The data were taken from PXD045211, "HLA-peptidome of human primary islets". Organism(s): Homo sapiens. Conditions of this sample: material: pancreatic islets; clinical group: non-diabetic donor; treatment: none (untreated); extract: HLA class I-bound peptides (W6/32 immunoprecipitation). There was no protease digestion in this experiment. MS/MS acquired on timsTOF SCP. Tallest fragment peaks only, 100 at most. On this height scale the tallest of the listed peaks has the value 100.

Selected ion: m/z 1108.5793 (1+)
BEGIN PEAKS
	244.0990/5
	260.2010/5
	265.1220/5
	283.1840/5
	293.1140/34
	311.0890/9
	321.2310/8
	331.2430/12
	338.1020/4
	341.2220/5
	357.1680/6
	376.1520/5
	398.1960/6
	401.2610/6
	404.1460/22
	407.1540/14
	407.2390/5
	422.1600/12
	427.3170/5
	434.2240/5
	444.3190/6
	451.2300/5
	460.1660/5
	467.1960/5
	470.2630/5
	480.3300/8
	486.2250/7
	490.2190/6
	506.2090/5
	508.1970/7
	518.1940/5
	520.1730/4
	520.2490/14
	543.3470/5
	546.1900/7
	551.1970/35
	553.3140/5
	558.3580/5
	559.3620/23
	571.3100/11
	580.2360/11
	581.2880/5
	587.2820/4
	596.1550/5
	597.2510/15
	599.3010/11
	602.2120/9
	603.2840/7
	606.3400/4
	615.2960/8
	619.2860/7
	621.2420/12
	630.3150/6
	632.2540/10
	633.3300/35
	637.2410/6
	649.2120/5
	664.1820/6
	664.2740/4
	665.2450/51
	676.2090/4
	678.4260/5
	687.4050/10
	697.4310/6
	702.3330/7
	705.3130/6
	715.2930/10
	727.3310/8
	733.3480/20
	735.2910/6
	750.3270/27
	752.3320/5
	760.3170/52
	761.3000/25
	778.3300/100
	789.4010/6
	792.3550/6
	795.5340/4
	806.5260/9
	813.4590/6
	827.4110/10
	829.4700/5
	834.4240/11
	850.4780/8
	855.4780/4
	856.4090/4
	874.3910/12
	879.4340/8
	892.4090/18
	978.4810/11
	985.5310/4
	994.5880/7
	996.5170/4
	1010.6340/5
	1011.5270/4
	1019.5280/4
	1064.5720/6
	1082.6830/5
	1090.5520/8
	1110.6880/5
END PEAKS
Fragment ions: y3 +LKA = 331.2430, y4 +L = 444.3190, y5 +N = 558.3580, y6 +E = 687.4050, y7 +Y = 850.4780, b3 +EEY = 422.1600, b4 +E = 551.1970, b5 +N = 665.2450, b6 +L = 778.3300, b8 +LK = 1019.5280, b6-H2O = 760.3170, b6-NH3 = 761.3000, b7-NH3 = 874.3910, a5 = 637.2410, a6 = 750.3270, prec-H2O = 1090.5520, int NLL = 341.2220, int YEN = 407.1540, int ENLL = 470.2630, int YENL = 520.2490
Top hit: EEYENLLKA
Confidence: 0.90
Molecular formula: C49H77N11O18
Theoretical neutral mass: 1107.5448 Da
Explained intensity: 40%
Bond coverage: 6 of 8
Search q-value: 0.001
Protein's organism: Homo sapiens
Observed mass: 1107.572 Da
Order taken from the database: L7-K8